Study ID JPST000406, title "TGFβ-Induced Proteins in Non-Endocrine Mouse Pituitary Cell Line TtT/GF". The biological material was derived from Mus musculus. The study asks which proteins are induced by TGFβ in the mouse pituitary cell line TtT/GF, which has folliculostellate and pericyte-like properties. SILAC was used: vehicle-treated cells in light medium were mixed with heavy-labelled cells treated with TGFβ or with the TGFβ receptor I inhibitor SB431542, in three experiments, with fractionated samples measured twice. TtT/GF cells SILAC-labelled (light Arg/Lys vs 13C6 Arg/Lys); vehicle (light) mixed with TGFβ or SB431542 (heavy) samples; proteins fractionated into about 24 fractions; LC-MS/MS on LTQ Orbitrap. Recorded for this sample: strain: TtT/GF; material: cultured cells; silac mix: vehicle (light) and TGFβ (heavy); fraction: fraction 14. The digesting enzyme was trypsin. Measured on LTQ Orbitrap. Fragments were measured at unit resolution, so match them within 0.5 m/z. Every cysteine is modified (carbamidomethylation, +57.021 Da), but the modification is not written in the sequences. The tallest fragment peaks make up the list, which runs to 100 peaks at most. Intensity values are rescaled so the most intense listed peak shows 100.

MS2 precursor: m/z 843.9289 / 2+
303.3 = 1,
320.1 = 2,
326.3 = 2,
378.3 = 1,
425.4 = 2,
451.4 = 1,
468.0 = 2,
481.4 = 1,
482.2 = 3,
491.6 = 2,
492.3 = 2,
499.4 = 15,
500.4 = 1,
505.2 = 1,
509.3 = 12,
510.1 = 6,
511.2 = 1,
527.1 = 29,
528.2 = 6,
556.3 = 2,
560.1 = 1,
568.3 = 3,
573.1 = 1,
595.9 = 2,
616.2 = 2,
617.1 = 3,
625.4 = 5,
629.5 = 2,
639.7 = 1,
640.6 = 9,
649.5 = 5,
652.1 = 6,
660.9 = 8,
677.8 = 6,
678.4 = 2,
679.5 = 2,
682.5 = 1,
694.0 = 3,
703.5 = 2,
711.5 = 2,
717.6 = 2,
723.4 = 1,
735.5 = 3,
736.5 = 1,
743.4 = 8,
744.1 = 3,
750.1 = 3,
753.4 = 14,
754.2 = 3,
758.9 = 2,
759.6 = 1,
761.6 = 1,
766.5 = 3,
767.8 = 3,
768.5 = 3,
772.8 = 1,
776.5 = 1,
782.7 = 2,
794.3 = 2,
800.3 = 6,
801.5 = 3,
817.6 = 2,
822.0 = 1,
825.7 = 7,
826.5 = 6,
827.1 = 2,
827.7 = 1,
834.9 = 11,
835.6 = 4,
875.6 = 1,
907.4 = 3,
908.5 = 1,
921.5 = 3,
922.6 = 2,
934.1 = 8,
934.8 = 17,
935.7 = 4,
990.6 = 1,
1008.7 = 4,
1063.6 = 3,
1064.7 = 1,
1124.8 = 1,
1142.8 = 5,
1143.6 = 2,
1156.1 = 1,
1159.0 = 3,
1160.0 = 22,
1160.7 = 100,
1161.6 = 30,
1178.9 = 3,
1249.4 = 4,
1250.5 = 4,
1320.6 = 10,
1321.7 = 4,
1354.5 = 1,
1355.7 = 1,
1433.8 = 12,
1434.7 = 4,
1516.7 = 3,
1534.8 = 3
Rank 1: SNMGHPEPASGLAALTK[Label:13C(6)] (99%)
Mods: a heavy SILAC label on K17
Chemical formula: C65[13C]6H117N21O24S
Precursor error: -4.1 ppm
Share of listed intensity explained: 56%
Bond coverage: 10 of 16
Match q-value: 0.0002
Protein: Fatty acid synthase (Fasn, P19096)
Species: Mus musculus
Order not fixed by the main ion series: S1-N2, M3-G4, P8-A9, S10-A13
Identified fragments: y5-NH3 (492.3); a5 (499.4); y5 or b5-H2O (509.3); b5 (527.1); b5 iso1 (528.2); y13-H2O²⁺ (640.6); y13²⁺ (649.5); y15²⁺ (743.4); b7 (753.4); b7 iso1 (754.2); y8 (766.5); parent-H2O²⁺ (834.9); b9 (921.5); b9 iso1 (922.6); y10 (934.8); y10 iso1 (935.7); y11 (1063.6); y11 iso1 (1064.7); y12-H2O (1142.8); y12 (1160.7); b13 (1249.4); b14 (1320.6); b14 iso1 (1321.7); b15 (1433.8); b15 iso1 (1434.7); b16-H2O (1516.7); b16 (1534.8)